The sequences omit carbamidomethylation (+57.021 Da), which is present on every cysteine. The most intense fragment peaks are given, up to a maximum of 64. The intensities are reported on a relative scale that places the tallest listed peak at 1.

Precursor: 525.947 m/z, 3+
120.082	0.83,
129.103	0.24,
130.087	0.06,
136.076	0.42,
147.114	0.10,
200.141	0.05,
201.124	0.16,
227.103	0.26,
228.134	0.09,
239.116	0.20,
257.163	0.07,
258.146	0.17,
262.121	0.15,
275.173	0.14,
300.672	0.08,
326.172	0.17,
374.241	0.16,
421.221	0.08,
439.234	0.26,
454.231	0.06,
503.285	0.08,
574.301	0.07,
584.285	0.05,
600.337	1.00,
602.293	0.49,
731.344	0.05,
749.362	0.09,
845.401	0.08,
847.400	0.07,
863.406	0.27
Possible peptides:
1. HTTVYFNLPEVQK | near certain
Modifications: none
Share of listed intensity explained: 99%
Cleavages seen: 10 of 12
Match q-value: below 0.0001
Precursor neutral mass: 1574.819 Da
Residues whose order the peaks leave open: H1-T2, T3-V4
Ion assignments: 120.082 [imm F], 129.103 [y1-H2O], 130.087 [y1-NH3], 136.076 [imm Y], 147.114 [y1], 200.141 [int(NL-CO)], 201.124 [int(TV)], 227.103 [int(PE)], 228.134 [int(NL)], 239.116 [b2], 257.163 [y2-H2O], 258.146 [y2-NH3], 262.121 [int(FN)], 275.173 [y2], 300.672 [y5++], 326.172 [int(PEV)], 374.241 [y3], 421.221 [b4-H2O], 439.234 [b4], 454.231 [int(NLPE)], 503.285 [y4], 574.301 [a5], 584.285 [b5-H2O], 600.337 [y5], 602.293 [b5], 731.344 [b6-H2O], 749.362 [b6], 845.401 [b7-H2O], 863.406 [b7]

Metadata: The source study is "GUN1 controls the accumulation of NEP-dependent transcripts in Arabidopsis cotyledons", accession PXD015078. The origin of the sample is Arabidopsis thaliana. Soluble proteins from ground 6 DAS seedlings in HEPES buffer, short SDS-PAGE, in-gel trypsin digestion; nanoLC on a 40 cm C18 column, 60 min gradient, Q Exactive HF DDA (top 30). The enzyme used for digestion was trypsin.